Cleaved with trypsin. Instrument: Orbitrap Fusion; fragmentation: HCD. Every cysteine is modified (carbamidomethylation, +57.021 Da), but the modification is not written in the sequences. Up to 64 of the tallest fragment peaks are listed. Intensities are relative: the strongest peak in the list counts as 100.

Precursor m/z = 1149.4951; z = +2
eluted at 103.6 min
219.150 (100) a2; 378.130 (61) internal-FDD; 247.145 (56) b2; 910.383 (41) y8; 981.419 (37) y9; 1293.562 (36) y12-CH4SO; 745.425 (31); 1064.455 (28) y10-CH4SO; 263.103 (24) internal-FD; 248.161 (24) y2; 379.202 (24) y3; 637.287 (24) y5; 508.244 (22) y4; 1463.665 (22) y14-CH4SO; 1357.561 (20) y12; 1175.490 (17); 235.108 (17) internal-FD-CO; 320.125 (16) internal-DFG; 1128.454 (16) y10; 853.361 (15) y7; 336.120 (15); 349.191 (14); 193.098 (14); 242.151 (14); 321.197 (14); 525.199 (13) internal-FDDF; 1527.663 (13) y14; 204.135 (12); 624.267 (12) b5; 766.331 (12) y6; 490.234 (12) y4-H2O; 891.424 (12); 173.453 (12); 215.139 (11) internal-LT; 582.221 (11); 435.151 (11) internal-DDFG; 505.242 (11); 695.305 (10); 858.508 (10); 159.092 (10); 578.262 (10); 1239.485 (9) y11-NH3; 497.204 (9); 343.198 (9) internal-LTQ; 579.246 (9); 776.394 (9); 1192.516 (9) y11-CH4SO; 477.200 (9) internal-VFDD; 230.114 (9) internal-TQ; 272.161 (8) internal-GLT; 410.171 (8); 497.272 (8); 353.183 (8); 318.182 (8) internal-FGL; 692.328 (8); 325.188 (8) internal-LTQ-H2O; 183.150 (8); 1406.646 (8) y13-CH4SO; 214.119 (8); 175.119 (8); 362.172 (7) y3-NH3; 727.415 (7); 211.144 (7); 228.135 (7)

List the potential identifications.
FVFDDFGLTQM[Oxidation]AGSEEEMTK (probable)

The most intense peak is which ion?
Ion: a2. m/z: 219.150. Corresponds to the first 2 residues (FV), charge 1+, minus CO.

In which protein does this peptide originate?
META domain protein (HMPREF0397_1592, D5REF7), residues 93 to 112.

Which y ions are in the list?
y2, y3, y4, y5, y6, y7, y8, y9, y10, y12 and y14.

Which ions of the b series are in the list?
b2 and b5.